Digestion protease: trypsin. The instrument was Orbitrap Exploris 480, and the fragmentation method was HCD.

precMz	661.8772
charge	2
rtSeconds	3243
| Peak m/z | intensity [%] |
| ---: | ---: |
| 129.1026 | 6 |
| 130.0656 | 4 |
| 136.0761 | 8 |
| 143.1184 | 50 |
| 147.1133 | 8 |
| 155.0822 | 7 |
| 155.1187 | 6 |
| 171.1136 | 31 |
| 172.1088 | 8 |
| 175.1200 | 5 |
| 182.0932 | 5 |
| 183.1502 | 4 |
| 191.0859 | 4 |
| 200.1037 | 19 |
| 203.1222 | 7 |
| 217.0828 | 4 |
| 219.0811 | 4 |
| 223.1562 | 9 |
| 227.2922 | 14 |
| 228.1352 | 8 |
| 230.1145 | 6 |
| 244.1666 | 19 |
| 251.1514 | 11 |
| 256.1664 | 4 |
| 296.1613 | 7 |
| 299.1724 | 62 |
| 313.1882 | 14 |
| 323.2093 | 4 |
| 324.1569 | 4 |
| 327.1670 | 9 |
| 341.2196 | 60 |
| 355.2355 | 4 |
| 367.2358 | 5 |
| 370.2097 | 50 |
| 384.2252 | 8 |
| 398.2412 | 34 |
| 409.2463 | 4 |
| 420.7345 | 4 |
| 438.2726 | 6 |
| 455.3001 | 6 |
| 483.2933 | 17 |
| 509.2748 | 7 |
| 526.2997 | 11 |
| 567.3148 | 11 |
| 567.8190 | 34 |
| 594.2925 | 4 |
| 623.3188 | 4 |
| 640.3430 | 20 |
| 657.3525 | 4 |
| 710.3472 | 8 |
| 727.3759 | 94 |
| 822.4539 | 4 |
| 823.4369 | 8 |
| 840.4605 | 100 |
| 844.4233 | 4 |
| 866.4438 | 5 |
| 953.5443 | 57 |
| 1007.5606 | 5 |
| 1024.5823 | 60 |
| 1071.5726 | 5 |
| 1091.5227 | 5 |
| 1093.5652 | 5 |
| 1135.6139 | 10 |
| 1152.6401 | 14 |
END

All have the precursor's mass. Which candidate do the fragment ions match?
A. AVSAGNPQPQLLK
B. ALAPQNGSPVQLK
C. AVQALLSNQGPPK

C fits best.

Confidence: 0.99
Annotated peaks: y8 = 840.4605, y7 = 727.3759, b3 = 299.1724, y10 = 1024.5823, y3 = 341.2196, y9 = 953.5443, a2 = 143.1184, b4 = 370.2097, y4 = 398.2412, y11-18^2+ = 567.8190, b2 = 171.1136, y6 = 640.3430, int QA = 200.1037, y2 = 244.1666, b5 = 483.2933, y11 = 1152.6401, int QAL = 313.1882, y5 = 526.2997, y11-17 = 1135.6139, int QA-28 = 172.1088, int VQ = 228.1352, y1 = 147.1133, y7-17 = 710.3472, y8-17 = 823.4369, y5-17 = 509.2748, int GP = 155.0822, y1-18 = 129.1026, a5 = 455.3001, y10-17 = 1007.5606, y3-18 = 323.2093, y8^2+ = 420.7345, y6-17 = 623.3188, y8-18 = 822.4539